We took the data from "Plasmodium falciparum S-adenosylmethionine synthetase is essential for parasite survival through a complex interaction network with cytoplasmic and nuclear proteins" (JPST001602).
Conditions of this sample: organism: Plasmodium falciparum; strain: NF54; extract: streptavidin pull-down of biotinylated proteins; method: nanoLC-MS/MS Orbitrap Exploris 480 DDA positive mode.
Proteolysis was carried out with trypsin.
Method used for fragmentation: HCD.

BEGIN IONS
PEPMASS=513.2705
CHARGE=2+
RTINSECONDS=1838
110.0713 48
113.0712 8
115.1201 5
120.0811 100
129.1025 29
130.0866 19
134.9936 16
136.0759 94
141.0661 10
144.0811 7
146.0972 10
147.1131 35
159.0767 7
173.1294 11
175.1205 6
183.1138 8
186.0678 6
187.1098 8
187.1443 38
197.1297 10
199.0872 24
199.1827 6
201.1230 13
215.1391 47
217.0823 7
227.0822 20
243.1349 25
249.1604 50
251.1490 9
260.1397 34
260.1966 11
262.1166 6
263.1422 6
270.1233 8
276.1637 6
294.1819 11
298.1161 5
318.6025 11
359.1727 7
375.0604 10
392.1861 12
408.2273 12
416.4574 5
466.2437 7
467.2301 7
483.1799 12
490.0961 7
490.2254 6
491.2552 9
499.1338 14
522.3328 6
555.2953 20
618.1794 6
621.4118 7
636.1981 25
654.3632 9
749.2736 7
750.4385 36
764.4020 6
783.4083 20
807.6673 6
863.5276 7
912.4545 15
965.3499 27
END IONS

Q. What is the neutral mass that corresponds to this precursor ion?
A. With 1.00728 as the proton mass, (m/z − 1.00728) × 2 = 1024.526 Da.

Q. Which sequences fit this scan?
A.
1. LEEVFNFK - 99%

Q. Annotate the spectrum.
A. 120.08 Imm-F, 129.10 y1-H2O+, 130.09 y1-NH3+, 147.11 y1+, 215.14 a2+, 243.13 b2+, 294.18 y2+, 408.23 y3+, 555.30 y4+, 654.36 y5+, 783.41 y6+, 912.45 y7+